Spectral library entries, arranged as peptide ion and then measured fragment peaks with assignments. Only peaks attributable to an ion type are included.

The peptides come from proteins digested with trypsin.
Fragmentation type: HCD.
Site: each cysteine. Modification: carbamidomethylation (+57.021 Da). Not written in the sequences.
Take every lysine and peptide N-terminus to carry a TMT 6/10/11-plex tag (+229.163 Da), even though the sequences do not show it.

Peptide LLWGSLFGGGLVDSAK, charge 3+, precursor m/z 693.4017
picco 115.049: 3 <internal GG>, picco 120.080: 90 <Imm-F>, picco 159.090: 6 <Imm-W>,
picco 172.070: 3 <internal GGG>, picco 187.106: 4 <internal VD-CO>, picco 205.096: 5 <internal FG>,
picco 215.102: 4 <internal VD>, picco 230.169: 46 <tag ion>, picco 262.117: 5 <internal FGG>,
picco 285.154: 5 <internal GGGL>, picco 315.257: 8 <a1+>, picco 319.137: 4 <internal FGGG>,
picco 343.253: 19 <b1+>, picco 376.273: 50 <y1+>, picco 428.340: 4 <a2+>,
picco 447.310: 27 <y2+>, picco 456.335: 33 <b2+>, picco 534.341: 70 <y3+>,
picco 614.418: 5 <a3+>, picco 631.356: 10 <y4-H2O+>, picco 642.412: 27 <b3+>,
picco 649.367: 100 <y4+>, picco 699.434: 26 <b4+>, picco 730.423: 5 <y5-H2O+>,
picco 748.434: 52 <y5+>, picco 758.471: 16 <a5+>, picco 768.454: 40 <b5-H2O+>,
picco 786.465: 81 <b5+>, picco 861.516: 6 <y6+>, picco 871.552: 16 <a6+>,
picco 881.540: 20 <b6-H2O+>, picco 899.547: 61 <b6+>, picco 918.538: 4 <y7+>,
picco 975.560: 5 <y8+>, picco 1018.618: 5 <a7+>, picco 1032.580: 10 <y9+>,
picco 1046.612: 15 <b7+>, picco 1103.637: 9 <b8+>, picco 1160.652: 11 <b9+>,
picco 1189.680: 6 <a10+>, picco 1217.679: 43 <b10+>, picco 1302.762: 3 <a11+>,
picco 1330.756: 6 <b11+>
Assignment confidence: 99%

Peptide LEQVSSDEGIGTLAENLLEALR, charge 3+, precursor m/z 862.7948
picco 143.117: 12 <internal GI-CO>, picco 157.133: 7 <internal LA-CO>, picco 158.091: 6 <y1-NH3+>,
picco 159.075: 9 <internal GT>, picco 171.111: 8 <internal GI>, picco 173.091: 6 <internal AE-CO>,
picco 175.118: 43 <y1+>, picco 185.127: 6 <internal LA>, picco 187.070: 6 <internal EG>,
picco 187.143: 6 <internal TL-CO>, picco 201.085: 9 <internal AE>, picco 203.065: 9 <internal SD>,
picco 215.138: 6 <internal TL>, picco 226.081: 5 <internal EN-H2O>, picco 228.133: 6 <internal QV>,
picco 230.169: 43 <tag ion>, picco 244.091: 9 <internal EN>, picco 245.075: 14 <internal DE>,
picco 271.175: 6 <y2-NH3+>, picco 288.201: 11 <y2+>, picco 302.096: 8 <internal DEG>,
picco 314.169: 6 <internal LAE>, picco 315.128: 8 <internal AEN>, picco 315.257: 8 <a1+>,
picco 343.252: 20 <b1+>, picco 357.174: 5 <internal EQV>, picco 359.238: 25 <y3+>,
picco 428.210: 6 <internal LAEN>, picco 472.293: 25 <b2+>, picco 488.279: 22 <y4+>,
picco 572.356: 9 <a3+>, picco 600.351: 67 <b3+>, picco 671.424: 15 <a4+>,
picco 699.418: 69 <b4+>, picco 714.444: 18 <y6+>, picco 768.441: 8 <b5-H2O+>,
picco 786.449: 39 <b5+>, picco 811.462: 7 <y7-NH3+>, picco 828.487: 33 <y7+>,
picco 855.469: 7 <b6-H2O+>, picco 873.480: 16 <b6+>, picco 939.516: 6 <y8-H2O+>,
picco 957.528: 37 <y8+>, picco 988.506: 55 <b7+>, picco 1028.565: 74 <y9+>,
picco 1089.553: 6 <a8+>, picco 1117.547: 31 <b8+>, picco 1141.649: 21 <y10+>,
picco 1156.559: 15 <b9-H2O+>, picco 1174.569: 100 <b9+>, picco 1242.693: 13 <y11+>,
picco 1259.657: 8 <a10+>, picco 1281.710: 10 <y12-H2O+>, picco 1287.651: 10 <b10+>,
picco 1299.716: 46 <y12+>, picco 1344.678: 8 <b11+>, picco 1427.710: 8 <b12-H2O+>,
picco 1428.710: 8 <b12-H2O+ iso1>
Assignment confidence: 99%

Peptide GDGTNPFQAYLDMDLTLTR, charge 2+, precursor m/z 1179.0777
picco 120.080: 37 <Imm-F>, picco 136.075: 84 <Imm-Y>, picco 158.091: 8 <y1-NH3+>,
picco 175.118: 28 <y1+>, picco 230.169: 100 <tag ion>, picco 259.139: 8 <y2-NH3+>,
picco 259.195: 6 <a1+>, picco 287.189: 9 <b1+>, picco 402.216: 28 <b2+>,
picco 473.268: 7 <y4-NH3+>, picco 490.294: 10 <y4+>, picco 532.287: 9 <a4+>,
picco 560.283: 9 <b4+>, picco 603.378: 44 <y5+>, picco 646.331: 10 <a5+>,
picco 674.326: 39 <b5+>, picco 771.378: 6 <b6+>, picco 849.442: 16 <y7+>,
picco 850.447: 18 <y7+ iso1>, picco 890.439: 35 <y15-H2O++>, picco 1117.538: 5 <b9+>
Assignment confidence: 99%